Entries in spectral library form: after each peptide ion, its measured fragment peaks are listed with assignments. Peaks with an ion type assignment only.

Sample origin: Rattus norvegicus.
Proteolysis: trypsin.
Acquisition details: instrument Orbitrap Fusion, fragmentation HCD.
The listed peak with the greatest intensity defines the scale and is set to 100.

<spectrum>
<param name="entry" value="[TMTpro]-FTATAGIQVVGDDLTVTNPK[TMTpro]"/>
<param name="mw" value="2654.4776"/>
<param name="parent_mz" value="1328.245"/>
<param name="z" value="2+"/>
<mz>305.214 387.151 424.288 451.319 452.282 548.372 553.330 596.371 606.356 624.367 645.387 662.415 697.419 707.404 725.414 763.462 768.457 778.441 796.452 853.473 862.530 938.563 963.578 966.557 1094.615 1193.684 1292.751 1293.755</mz>
<i>19 2 11 18 29 100 15 3 3 20 3 14 2 3 18 20 3 7 13 29 5 6 3 20 16 7 3 5</i>
<assignment>"whole tag" "int. VGDD" "a1" "y1" "b1" "y2" "b2" "a3" "b3-H2O" "b3" "y3-NH3" "y3" "a4" "b4-H2O" "b4" "y4" "a5" "b5-H2O" "b5" "b6" "y5" "a7" "y6" "b7" "b8" "b9" "b10" "b10 M+1"</assignment>
</spectrum>
Assignment confidence: 99%

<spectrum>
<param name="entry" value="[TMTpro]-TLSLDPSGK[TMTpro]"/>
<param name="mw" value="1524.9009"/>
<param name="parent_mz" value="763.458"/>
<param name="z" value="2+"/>
<mz>305.214 378.267 406.262 451.319 508.341 519.345 595.372 606.377 674.414 692.425 719.460 807.451 834.487 1007.566</mz>
<i>22 5 27 26 14 15 6 18 5 100 7 10 63 7</i>
<assignment>"whole tag" "a1" "b1" "y1" "y2" "b2" "y3" "b3" "y4-H2O" "y4" "b4" "y5" "b5" "y7"</assignment>
</spectrum>
Assignment confidence: 99%

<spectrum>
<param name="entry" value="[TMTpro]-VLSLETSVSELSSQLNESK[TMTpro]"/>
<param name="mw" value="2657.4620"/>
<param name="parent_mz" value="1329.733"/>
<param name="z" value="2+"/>
<mz>305.214 376.288 404.283 451.320 489.372 517.367 538.352 586.388 604.399 649.384 667.394 689.488 699.472 717.483 781.437 818.530 846.525 894.521 947.573 1016.594 1022.580 1034.605 1109.611 1115.662 1133.672 1196.644 1220.706 1309.727 1331.738 1349.749 1462.830 1525.801</mz>
<i>43 39 100 42 6 47 45 11 48 4 23 7 12 23 29 5 36 18 19 15 6 13 10 17 7 19 6 6 6 6 5 9</i>
<assignment>"whole tag" "a1" "b1" "y1" "a2" "b2" "y2" "b3-H2O" "b3" "y3-H2O" "y3" "a4" "b4-H2O" "b4" "y4" "a5" "b5" "y5" "b6" "b7-H2O" "y6" "b7" "y7" "b8-H2O" "b8" "y8" "b9" "y9" "b10-H2O" "b10" "b11" "y11"</assignment>
</spectrum>
Assignment confidence: 99%